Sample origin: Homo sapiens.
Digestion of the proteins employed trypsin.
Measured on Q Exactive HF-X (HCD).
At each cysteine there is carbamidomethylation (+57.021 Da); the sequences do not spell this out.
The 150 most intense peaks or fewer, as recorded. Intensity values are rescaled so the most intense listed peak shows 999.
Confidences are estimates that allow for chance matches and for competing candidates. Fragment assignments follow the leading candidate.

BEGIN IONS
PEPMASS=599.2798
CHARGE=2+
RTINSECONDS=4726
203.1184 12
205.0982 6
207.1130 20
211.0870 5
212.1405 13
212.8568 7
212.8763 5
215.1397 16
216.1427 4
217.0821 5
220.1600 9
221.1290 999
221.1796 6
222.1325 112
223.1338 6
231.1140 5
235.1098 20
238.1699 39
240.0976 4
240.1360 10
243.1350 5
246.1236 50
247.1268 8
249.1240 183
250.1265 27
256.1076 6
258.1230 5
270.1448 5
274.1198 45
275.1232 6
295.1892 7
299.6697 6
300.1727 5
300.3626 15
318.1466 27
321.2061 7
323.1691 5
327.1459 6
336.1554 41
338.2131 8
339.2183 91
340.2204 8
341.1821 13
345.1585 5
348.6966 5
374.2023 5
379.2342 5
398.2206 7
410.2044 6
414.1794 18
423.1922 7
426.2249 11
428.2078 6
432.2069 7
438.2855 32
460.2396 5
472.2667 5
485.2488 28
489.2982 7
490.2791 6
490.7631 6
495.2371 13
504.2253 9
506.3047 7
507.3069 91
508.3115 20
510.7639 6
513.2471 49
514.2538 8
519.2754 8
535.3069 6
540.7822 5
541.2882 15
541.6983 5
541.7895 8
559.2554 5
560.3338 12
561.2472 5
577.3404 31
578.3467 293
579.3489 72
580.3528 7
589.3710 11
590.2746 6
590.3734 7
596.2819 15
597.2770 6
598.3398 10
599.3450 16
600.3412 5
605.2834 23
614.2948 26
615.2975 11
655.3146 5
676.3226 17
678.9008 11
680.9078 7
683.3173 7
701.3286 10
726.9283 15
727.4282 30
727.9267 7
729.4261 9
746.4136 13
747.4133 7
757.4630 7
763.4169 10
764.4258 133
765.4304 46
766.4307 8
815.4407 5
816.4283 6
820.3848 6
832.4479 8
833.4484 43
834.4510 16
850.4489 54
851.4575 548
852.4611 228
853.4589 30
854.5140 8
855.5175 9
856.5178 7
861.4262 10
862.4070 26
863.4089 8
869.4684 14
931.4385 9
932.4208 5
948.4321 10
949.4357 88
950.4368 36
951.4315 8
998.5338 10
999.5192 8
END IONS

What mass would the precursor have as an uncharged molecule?
1196.545 Da [(m/z − 1.00728) × 2].

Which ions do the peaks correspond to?
238.17 [y2], 339.22 [y3], 438.29 [y4], 605.28 [y5], 676.32 [y6], 862.41 [y7], 949.44 [y8], 249.12 [b2], 336.16 [b3], 220.16 [y2-H2O], 321.21 [y3-H2O], 507.31 [y5-H3PO4], 578.35 [y6-H3PO4], 764.43 [y7-H3PO4], 423.19 [y7-NH3²⁺], 851.46 [y8-H3PO4], 998.53 [y9-H3PO4], 231.11 [b2-H2O], 318.15 [b3-H2O], 504.23 [b4-H2O], 221.13 [a2], 590.27 [prec-H2O²⁺], 207.11 [int(FS-CO)], 235.11 [int(FS)], 246.12 [int(SW-CO)], 256.11 [int(SW-H2O)], 258.12 [int(WA)], 274.12 [int(SW)], 327.15 [int(SWA-H2O)], 345.16 [int(SWA)], 222.13 [a2 13C], 223.13 [a2 13C2], 247.13 [int(SW-CO) 13C], 250.13 [b2 13C], 275.12 [int(SW) 13C], 340.22 [y3 13C], 508.31 [y5-H3PO4 13C], 579.35 [y6-H3PO4 13C], 580.35 [y6-H3PO4 13C2], 765.43 [y7-H3PO4 13C], 766.43 [y7-H3PO4 13C2], 852.46 [y8-H3PO4 13C], 853.46 [y8-H3PO4 13C2], 863.41 [y7 13C], 950.44 [y8 13C], 951.43 [y8 13C2]

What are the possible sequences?
#1 TFSWAS(+79.97)VTSK(+4.03) (99%)

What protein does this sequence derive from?
Ras GTPase-activating protein-binding protein 1 (G3BP1, Q13283), residues 248 to 257.

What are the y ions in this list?
y2, y3, y4, y5, y6, y7 and y8.